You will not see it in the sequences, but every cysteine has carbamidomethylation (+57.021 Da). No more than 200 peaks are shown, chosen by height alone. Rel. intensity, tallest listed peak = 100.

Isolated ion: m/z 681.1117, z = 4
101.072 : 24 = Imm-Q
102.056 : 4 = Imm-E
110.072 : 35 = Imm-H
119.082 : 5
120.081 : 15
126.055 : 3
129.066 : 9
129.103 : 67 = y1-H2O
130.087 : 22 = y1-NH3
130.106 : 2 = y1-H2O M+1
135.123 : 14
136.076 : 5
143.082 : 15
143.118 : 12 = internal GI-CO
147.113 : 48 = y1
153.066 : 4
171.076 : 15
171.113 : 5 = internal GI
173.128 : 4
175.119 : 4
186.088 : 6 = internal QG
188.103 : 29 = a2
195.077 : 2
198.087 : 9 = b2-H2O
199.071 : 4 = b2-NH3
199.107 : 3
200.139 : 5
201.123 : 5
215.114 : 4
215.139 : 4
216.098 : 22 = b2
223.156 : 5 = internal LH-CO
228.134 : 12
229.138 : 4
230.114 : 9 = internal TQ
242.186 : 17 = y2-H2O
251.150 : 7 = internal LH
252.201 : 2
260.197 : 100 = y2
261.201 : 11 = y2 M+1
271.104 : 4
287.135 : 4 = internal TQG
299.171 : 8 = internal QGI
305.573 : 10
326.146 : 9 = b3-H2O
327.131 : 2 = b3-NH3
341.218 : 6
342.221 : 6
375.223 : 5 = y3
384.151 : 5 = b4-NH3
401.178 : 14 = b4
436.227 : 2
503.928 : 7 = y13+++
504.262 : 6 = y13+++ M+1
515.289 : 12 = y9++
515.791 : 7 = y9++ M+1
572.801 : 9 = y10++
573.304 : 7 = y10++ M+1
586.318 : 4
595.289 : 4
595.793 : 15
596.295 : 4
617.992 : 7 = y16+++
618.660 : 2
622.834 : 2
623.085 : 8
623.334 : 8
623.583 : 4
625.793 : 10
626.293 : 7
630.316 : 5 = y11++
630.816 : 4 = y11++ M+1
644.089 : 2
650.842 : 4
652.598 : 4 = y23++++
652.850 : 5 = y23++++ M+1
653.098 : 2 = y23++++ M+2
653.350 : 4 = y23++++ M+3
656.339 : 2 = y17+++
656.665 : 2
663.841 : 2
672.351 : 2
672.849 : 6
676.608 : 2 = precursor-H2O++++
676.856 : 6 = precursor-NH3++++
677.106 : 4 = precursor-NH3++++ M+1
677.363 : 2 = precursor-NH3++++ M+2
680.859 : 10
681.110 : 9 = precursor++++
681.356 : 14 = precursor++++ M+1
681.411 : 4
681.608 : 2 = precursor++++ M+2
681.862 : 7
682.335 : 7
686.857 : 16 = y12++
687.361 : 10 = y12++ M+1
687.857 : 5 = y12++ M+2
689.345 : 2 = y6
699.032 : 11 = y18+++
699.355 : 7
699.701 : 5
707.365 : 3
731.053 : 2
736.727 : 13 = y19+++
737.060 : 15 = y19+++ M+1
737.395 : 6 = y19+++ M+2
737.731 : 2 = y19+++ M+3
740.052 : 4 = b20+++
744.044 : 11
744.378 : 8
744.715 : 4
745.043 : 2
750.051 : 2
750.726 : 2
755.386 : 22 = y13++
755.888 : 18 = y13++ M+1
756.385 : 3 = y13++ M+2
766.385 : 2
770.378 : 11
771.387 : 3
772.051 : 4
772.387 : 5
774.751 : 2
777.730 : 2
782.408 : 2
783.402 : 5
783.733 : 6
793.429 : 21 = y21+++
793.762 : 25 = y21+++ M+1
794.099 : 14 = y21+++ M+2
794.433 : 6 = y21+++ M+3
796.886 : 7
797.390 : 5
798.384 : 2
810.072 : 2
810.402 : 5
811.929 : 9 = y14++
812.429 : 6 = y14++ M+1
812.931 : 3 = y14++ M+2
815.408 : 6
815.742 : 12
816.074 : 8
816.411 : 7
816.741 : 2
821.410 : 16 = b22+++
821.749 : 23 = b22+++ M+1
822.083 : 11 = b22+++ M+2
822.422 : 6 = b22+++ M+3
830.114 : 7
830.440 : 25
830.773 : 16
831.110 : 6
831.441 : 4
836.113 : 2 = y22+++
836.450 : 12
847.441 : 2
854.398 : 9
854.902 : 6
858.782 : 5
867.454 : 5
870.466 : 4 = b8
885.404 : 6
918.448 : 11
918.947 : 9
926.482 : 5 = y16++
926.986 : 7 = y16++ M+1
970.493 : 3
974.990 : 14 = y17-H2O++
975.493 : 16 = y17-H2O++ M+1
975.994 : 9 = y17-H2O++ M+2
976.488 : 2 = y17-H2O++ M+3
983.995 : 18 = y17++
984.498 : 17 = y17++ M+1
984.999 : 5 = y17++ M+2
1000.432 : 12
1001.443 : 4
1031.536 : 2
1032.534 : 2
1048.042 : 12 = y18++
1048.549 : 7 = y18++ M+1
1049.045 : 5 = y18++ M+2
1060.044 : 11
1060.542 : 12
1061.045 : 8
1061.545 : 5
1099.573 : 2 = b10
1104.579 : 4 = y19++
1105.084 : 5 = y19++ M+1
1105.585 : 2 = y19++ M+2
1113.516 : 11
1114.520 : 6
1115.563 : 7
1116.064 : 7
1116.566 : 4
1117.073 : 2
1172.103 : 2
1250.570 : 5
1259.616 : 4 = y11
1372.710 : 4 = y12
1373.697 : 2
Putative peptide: NTQGILKDTQLHLDDALRGQEDLK, 99%
Modifications: none; Chemical formula: C115H193N35O41; Mass error: +3.1 ppm; Matched intensity: 61%; Cleavages seen: 19 of 23; Stretches of unproven order: T9-Q10, A16-R18, G19-Q20

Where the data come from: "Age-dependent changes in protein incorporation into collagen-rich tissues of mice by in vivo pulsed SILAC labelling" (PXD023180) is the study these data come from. Sampled organism(s): Mus musculus. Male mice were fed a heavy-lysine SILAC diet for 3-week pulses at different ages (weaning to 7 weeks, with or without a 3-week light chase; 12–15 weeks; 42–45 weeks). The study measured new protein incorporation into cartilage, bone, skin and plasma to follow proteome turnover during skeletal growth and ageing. Bone/cartilage: DTT/IAA, 4 M GuHCl, trypsin; plasma and cryomilled skin: urea/SDS extraction, methanol/chloroform precipitation, trypsin; C18 SPE. Nano-LC (50 cm EASY-Spray, 60 min gradient) on Orbitrap Fusion Lumos or Q Exactive HF. Sample conditions: treatment: pulsed SILAC heavy lysine diet. Proteins were digested with trypsin. Acquired with HCD fragmentation.